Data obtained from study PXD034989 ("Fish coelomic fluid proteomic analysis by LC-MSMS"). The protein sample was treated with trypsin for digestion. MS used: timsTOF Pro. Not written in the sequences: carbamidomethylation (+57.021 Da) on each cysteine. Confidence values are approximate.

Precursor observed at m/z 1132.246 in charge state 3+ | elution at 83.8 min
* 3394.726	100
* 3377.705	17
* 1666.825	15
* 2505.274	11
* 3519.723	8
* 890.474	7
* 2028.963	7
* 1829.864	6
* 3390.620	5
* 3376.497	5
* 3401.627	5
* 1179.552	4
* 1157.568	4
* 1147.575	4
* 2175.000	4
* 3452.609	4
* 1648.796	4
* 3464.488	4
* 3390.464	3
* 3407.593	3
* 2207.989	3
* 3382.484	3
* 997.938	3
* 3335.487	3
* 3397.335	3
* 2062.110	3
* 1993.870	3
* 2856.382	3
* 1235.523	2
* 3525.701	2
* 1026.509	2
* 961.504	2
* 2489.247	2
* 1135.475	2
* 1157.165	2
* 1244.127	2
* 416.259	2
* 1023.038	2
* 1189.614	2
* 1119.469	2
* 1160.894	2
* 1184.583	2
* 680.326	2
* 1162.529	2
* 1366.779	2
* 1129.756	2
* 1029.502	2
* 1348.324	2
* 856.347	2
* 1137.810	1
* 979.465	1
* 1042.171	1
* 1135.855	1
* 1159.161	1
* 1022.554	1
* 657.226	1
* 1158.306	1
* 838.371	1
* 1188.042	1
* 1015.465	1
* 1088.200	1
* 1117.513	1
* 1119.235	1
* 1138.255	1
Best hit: LQALLNERPLAFPGLADNQGEEGAPLYQDVR, 0.60
Observed mass: 3393.716 Da
Fragment annotation: 890.474 = y7, 961.504 = y8, 1022.554 = b19-H2O(2+), 1023.038 = b19-NH3(2+), 1147.575 = y10, 1244.127 = b24-H2O(2+), 1366.779 = b12, 2028.963 = y19, 2062.110 = b19, 2505.274 = b24, 2856.382 = y26, 3394.726 = precursor